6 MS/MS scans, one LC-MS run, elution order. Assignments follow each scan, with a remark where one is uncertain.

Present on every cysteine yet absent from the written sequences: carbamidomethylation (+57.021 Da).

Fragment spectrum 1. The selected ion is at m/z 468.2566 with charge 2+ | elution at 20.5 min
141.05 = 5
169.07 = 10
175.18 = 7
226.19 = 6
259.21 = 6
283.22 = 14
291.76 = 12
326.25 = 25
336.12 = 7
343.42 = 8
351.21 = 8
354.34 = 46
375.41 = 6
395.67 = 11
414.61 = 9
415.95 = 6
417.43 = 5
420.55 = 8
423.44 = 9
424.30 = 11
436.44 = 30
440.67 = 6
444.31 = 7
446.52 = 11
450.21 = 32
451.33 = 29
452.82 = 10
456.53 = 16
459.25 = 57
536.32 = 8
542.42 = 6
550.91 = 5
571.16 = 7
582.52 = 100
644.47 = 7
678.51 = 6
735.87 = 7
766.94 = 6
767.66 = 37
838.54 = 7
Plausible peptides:
1) PAGGAPAAPRA	secure
Modifications: none
Chemical formula: C40H66N14O12
Backbone bonds with an ion: 7 of 10
Assigned peaks:
- 343.42: y_3
- 414.61: y_4
- 582.52: y_6
- 291.76: y_6(2+)
- 767.66: y_9
- 838.54: y_10
- 169.07: b_2
- 226.19: b_3
- 283.22: b_4
- 354.34: b_5
- 423.44: a_6
- 326.25: y_3-NH3 or a_5
- 459.25: prec-H2O(2+)

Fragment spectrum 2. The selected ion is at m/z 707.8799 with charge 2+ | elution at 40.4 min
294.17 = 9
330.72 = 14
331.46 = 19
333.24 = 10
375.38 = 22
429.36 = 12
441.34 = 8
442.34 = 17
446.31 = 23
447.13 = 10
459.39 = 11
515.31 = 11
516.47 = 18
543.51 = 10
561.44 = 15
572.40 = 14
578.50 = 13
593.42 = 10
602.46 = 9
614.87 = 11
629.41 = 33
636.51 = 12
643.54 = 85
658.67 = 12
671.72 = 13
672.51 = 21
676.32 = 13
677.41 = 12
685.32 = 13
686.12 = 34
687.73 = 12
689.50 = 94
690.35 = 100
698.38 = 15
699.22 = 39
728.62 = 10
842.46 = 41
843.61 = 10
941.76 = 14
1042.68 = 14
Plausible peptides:
1) VN(+0.98)GTTVNVGIQPSK	secure
Modifications: deamidation on N2
Chemical formula: C60H103N17O22
Backbone bonds with an ion: 9 of 13
From protein: Large ribosomal subunit protein uL24z (RPL26A, P51414)
Position in protein: 89-102
Assigned peaks:
- 331.46: y_3
- 459.39: y_4
- 572.40: y_5
- 629.41: y_6
- 728.62: y_7
- 842.46: y_8
- 941.76: y_9
- 1042.68: y_10
- 658.67: y_13(2+)
- 441.34: y_4-H2O
- 442.34: y_4-NH3
- 446.31: a_5
- 699.22: prec-H2O(2+)

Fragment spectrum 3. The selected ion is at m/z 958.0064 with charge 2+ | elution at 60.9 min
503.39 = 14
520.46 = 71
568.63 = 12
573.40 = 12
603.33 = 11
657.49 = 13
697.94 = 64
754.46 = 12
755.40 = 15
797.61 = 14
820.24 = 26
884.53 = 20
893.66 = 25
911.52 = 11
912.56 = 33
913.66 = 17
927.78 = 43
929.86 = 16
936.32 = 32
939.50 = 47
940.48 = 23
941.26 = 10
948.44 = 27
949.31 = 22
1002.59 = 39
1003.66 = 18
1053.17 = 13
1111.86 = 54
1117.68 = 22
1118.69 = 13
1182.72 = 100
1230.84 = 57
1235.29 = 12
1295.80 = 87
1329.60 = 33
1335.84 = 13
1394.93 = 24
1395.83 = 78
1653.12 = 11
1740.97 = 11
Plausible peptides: no confident match

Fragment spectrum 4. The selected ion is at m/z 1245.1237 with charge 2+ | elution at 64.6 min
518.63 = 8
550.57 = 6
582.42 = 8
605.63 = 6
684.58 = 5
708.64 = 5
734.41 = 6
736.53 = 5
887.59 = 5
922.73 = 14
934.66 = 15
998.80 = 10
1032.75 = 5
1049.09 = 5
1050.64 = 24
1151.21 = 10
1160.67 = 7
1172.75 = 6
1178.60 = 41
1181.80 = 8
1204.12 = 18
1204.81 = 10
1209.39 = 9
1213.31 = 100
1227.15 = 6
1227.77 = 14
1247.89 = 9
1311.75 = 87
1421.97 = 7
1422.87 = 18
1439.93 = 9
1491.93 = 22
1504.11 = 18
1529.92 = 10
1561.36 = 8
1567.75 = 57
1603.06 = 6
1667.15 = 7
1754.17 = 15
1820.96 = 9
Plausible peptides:
1) IKYW(+31.99)LSVGAQPTDTVESM(+15.99)LFR	outside chance
Assigned peaks:
- 582.42: y_4
- 998.80: y_8
- 1311.75: y_11
- 1439.93: y_12
- 1567.75: y_14
- 1667.15: y_15
- 1754.17: y_16
- 736.53: b_5
- 922.73: b_7
- 1050.64: b_9
- 1178.60: b_10
- 1491.93: b_13
- 1820.96: b_16
- 1421.97: y_12-H2O
- 1422.87: y_12-NH3
- 605.63: b_4-H2O
- 1032.75: b_9-H2O
- 1160.67: b_10-H2O
- 708.64: a_5
- 1247.89: a_11

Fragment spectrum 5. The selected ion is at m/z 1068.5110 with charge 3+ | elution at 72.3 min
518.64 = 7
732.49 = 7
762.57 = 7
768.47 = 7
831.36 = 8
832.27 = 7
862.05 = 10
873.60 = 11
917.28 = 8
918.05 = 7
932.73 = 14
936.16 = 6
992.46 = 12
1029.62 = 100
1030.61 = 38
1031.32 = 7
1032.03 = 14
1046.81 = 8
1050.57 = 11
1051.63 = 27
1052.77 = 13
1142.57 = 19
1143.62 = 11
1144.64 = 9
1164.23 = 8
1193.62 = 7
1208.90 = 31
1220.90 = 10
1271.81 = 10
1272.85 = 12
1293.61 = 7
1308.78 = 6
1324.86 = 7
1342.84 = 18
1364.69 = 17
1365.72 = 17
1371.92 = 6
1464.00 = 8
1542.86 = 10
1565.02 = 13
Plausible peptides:
1) NDDEDAKEEFFSLVTVAEIPAEGLSGLGTK + a sodium ion in place of a proton (+21.982 Da) (site open)	probable
Assigned peaks:
- 1029.62: y_11
- 1142.57: y_12
- 1293.61: y_13
- 1364.69: y_14
- 1464.00: y_15
- 1565.02: y_16
- 1208.90: y_23(2+)
- 1272.85: y_24(2+)
- 992.46: y_28(3+)
- 917.28: b_8
- 1193.62: b_10
- 862.05: b_15-H2O(2+)
- 932.73: y_19(2+) or y_10
- 1030.61: y_11 13C
- 1143.62: y_12 13C

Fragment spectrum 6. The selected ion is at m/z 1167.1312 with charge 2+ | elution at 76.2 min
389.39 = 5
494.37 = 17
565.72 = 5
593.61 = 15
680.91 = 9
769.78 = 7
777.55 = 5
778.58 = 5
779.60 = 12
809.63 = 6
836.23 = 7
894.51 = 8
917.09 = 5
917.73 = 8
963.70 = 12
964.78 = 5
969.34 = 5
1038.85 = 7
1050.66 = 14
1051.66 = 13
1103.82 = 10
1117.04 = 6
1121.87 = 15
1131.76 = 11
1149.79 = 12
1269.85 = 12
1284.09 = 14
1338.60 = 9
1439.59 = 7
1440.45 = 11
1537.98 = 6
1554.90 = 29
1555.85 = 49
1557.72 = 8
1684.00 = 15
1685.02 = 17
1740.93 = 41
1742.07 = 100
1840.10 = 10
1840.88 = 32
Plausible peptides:
1) VPIALVGEN(+0.98)GNFASWLYIAAVK	probable
Modifications: deamidation on N9
Chemical formula: C111H169N25O30
Backbone bonds with an ion: 9 of 21
Assigned peaks:
- 777.55: y_7
- 963.70: y_8
- 1050.66: y_9
- 1121.87: y_10
- 1554.90: y_14
- 1684.00: y_15
- 1740.93: y_16
- 1840.10: y_17
- 494.37: b_5
- 593.61: b_6
- 779.60: b_8
- 894.51: b_9
- 1103.82: y_10-H2O
- 1537.98: y_14-NH3
- 565.72: a_6
- 964.78: y_8 13C
- 1685.02: y_15 13C

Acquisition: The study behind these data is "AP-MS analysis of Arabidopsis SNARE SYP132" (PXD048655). Sampled organism(s): Arabidopsis thaliana. Recorded for this sample: material: plasma membrane fraction, GFP-trap co-immunoprecipitate. Protein digestion was performed with trypsin. For these measurements the instrument was LTQ Orbitrap Elite and fragmentation was done by CID. Low-resolution MS/MS; allow 0.5 m/z on fragment masses.